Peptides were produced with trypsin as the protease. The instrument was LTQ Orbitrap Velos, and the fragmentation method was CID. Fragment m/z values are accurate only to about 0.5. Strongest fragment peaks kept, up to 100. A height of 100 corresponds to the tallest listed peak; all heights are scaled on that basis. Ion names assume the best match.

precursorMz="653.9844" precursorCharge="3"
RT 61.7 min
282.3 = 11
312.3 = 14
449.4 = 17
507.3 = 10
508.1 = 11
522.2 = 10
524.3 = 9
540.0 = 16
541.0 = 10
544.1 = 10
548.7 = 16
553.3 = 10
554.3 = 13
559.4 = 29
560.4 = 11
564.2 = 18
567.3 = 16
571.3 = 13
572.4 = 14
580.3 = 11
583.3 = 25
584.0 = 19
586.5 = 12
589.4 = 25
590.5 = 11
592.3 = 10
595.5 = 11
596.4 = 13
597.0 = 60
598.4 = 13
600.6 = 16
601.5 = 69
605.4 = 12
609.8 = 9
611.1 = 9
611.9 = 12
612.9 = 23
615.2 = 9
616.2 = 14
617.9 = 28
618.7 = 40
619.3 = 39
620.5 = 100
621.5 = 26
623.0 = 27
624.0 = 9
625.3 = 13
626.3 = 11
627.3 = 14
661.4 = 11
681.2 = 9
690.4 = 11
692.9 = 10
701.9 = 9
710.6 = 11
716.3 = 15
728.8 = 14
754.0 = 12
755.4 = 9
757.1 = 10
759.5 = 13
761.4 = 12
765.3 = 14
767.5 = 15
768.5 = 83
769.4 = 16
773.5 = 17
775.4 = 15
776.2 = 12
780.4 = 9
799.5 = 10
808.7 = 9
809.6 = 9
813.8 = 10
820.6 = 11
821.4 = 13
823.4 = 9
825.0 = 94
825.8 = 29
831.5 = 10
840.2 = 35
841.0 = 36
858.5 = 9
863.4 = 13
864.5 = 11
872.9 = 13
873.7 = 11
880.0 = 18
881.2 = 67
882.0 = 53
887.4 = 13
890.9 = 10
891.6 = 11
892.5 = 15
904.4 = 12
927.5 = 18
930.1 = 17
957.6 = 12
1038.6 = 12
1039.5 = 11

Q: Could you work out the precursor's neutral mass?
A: The value is 1958.931 Da, the product of (m/z − 1.00728) and 3.

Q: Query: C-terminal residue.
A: Lysine, K.

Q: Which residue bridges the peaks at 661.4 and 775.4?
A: That is a gap of 114.0, so it matches asparagine (N) (residue mass 114.0).

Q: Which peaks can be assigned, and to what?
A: {"449.4": "y4", "564.2": "y5 +D", "661.4": "y6 +P", "775.4": "y7 +N", "768.5": "y13^2+", "825.0": "y14^2+ +L", "881.2": "y15^2+ +L", "930.1": "y16^2+ +P", "620.5": "y16^3+", "312.3": "b3 +TPL", "927.5": "b8"}

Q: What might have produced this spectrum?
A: TPLLDEEEEENPDK(+8.01)ASK(+8.01)
P(correct): 0.99

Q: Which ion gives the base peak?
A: m/z 620.5 is y16^3+: the last 16 residues (PLLDEEEEENPDKASK), charge 3+.

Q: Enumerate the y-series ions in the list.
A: y4, y5, y6, y7, y13, y14, y15 and y16.

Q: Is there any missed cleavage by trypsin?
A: None were missed.